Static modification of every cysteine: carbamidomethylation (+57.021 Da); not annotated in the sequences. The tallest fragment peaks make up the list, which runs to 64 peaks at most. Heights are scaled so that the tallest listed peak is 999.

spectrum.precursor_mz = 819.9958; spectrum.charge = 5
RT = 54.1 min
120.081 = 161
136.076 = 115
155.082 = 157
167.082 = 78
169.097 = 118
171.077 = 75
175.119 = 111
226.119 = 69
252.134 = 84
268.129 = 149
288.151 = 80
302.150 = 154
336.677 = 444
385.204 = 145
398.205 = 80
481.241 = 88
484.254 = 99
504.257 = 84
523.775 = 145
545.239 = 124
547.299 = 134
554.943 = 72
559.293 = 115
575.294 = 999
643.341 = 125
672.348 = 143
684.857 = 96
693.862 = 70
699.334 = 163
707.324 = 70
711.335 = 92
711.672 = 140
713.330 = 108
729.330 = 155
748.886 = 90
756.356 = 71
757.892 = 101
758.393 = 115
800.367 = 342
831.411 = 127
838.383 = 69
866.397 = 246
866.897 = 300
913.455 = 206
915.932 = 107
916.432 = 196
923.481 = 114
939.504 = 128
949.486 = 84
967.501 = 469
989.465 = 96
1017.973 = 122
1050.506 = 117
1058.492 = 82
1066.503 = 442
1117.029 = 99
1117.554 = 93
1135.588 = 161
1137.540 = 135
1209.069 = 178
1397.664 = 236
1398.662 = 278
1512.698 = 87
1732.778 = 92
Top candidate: RPSYAPPPTPAPATQM[Oxidation]PSTPGFVGYNPYSHLAYNNYR, secure
Explained intensity: 85%
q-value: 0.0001
Protein match: SWI/SNF-related matrix-associated actin-dependent regulator of chromatin subfamily E member 1 (SMARCE1, Q969G3)
Taxon: Homo sapiens
Measured neutral mass: 4094.943 Da
Stretches of unproven order: R1-Y4, P8-T9, P10-A11, P12-M16, P17-S18, G24-Y25, P27-Y28, Y33-Y36
Fragment annotation:
120.081 = 161 immonium F
136.076 = 115 immonium Y
155.082 = 157 internal PG
167.082 = 78 unassigned
169.097 = 118 internal AP
171.077 = 75 unassigned
175.119 = 111 y1
226.119 = 69 unassigned
252.134 = 84 unassigned
268.129 = 149 unassigned
288.151 = 80 b5 2+
302.150 = 154 internal PGF
336.677 = 444 b6 2+
385.204 = 145 b7 2+
398.205 = 80 internal PATQ
481.241 = 88 unassigned
484.254 = 99 b9 2+
504.257 = 84 b4
523.775 = 145 b10-H2O 2+
545.239 = 124 internal PATQM[Oxidation]
547.299 = 134 a5
554.943 = 72 unassigned
559.293 = 115 b11-H2O 2+
575.294 = 999 b5
643.341 = 125 b13-H2O 2+
672.348 = 143 b6
684.857 = 96 unassigned
693.862 = 70 b14-H2O 2+
699.334 = 163 y11 2+
707.324 = 70 unassigned
711.335 = 92 y18 3+
711.672 = 140 y18 3+ 13C
713.330 = 108 unassigned
729.330 = 155 y5
748.886 = 90 unassigned
756.356 = 71 y12 2+
757.892 = 101 b15-H2O 2+
758.393 = 115 b15-H2O 2+ 13C
800.367 = 342 y6
831.411 = 127 b16-H2O 2+
838.383 = 69 unassigned
866.397 = 246 y14 2+
866.897 = 300 y14 2+ 13C
913.455 = 206 y7
915.932 = 107 y15 2+
916.432 = 196 y15 2+ 13C
923.481 = 114 unassigned
939.504 = 128 a9
949.486 = 84 b9-H2O
967.501 = 469 b9
989.465 = 96 y16 2+
1017.973 = 122 y17 2+
1050.506 = 117 y8
1058.492 = 82 unassigned
1066.503 = 442 y18 2+
1117.029 = 99 y19 2+
1117.554 = 93 unassigned
1135.588 = 161 b11
1137.540 = 135 y9
1209.069 = 178 y21 2+
1397.664 = 236 y11
1398.662 = 278 y11 13C
1512.698 = 87 unassigned
1732.778 = 92 unassigned

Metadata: Sample details: material: SDS-PAGE gel band of immunoprecipitate; treatment: immunoprecipitation with monoclonal antibody; extract: antibody pull-down, in-gel digest. Proteins were digested with trypsin. Fragmentation was carried out by HCD.